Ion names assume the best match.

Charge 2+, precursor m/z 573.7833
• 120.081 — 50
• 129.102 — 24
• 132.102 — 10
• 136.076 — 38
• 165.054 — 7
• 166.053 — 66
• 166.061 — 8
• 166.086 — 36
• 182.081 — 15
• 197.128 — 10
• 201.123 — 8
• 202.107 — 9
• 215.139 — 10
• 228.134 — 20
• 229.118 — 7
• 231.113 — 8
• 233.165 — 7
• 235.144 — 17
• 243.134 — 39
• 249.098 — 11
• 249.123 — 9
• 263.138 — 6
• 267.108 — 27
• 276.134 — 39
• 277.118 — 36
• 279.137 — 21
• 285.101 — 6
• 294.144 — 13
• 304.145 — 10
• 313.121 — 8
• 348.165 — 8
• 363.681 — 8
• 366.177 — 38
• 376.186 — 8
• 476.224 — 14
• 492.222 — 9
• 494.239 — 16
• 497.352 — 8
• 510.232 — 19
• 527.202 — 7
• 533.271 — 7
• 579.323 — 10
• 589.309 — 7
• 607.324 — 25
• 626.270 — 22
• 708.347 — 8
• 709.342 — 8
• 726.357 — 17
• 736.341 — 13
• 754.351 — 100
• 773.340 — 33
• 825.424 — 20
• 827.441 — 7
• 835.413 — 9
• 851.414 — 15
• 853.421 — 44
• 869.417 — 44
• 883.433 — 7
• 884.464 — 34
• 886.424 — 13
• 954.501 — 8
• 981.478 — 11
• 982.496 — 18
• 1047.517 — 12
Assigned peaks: y1 +F = 166.086, y2 +Q = 294.144, b2 +EH = 267.108, b3 +V = 366.177, b5 +SG = 510.232, b6++ +P = 304.145, b7 +F = 754.351, b8 +V = 853.421, b9 +Q = 981.478, y2-H2O = 276.134, y2-NH3 = 277.118, y3-NH3 = 376.186, b2-H2O = 249.098, b3-H2O = 348.165, b5-H2O = 492.222, b7-H2O = 736.341, b8-H2O = 835.413, a7 = 726.357, a8 = 825.424, immonium F = 120.081
Interpretation: EHVSGPFVQF (confidence 0.99)
Modified residues: none | Mass error: +1.3 ppm | Bonds covered: 7 of 9 | Source protein: DENN domain-containing protein 2D (DENND2D, Q9H6A0) | Protein's organism: Homo sapiens | Neutral mass: 1145.552 Da | Residues the ladder does not order: E1-H2, S4-G5
Probable co-eluting peptide: EHVQLFDLM[+15.9949], 2+, precursor 574.28. Ions: y1 = 166.053, y2 = 279.137, b4 = 494.239, b5 = 607.324, b7 = 869.417, b8 = 982.496

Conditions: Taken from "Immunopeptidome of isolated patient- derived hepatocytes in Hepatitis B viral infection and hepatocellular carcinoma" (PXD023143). Sample from Homo sapiens. A protease was not used on the sample before the peptides were measured. The fragmentation method was HCD, and the measurements were made on Orbitrap Fusion Lumos.